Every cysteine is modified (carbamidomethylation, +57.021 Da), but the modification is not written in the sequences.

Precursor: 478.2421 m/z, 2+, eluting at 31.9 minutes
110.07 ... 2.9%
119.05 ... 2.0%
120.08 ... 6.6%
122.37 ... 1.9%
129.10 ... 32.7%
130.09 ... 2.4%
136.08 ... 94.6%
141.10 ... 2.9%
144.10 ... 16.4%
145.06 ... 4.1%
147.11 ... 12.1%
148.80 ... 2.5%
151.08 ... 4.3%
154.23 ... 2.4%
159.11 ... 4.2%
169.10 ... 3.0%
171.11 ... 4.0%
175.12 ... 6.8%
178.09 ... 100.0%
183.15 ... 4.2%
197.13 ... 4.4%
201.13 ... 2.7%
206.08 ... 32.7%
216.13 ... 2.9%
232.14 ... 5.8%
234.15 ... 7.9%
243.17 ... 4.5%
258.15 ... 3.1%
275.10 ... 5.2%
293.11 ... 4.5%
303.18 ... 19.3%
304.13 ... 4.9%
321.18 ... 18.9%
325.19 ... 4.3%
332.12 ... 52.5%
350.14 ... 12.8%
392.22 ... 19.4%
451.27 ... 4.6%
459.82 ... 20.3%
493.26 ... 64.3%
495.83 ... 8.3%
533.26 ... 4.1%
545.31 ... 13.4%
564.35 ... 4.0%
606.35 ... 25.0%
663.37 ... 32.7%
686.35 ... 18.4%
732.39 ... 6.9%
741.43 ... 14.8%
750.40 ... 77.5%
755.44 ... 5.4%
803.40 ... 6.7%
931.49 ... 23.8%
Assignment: [Acetyl]-YSGLTASSK 99%
Monoisotopic mass: 954.4658 Da; Matched intensity: 73%; Source protein: Uncharacterized protein KIAA1143 (KIAA1143, Q96AT1); Organism: Homo sapiens; Measured neutral mass: 954.470 Da; Residues the ladder does not order: none
Identified fragments: 129.10: y1-18, 130.09: y1-17, 136.08: Imm-Y, 145.06: internal-SG, 147.11: y1, 171.11: internal-GL, 178.09: a1, 206.08: b1, 216.13: y2-18, 234.15: y2, 258.15: internal-SGL, 275.10: b2-18, 293.11: b2, 321.18: y3, 332.12: b3-18, 350.14: b3, 392.22: y4, 493.26: y5, 606.35: y6, 663.37: y7, 732.39: y8-18, 750.40: y8

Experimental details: The analysed material came from Homo sapiens. Protease: trypsin. How were the ions fragmented? By HCD.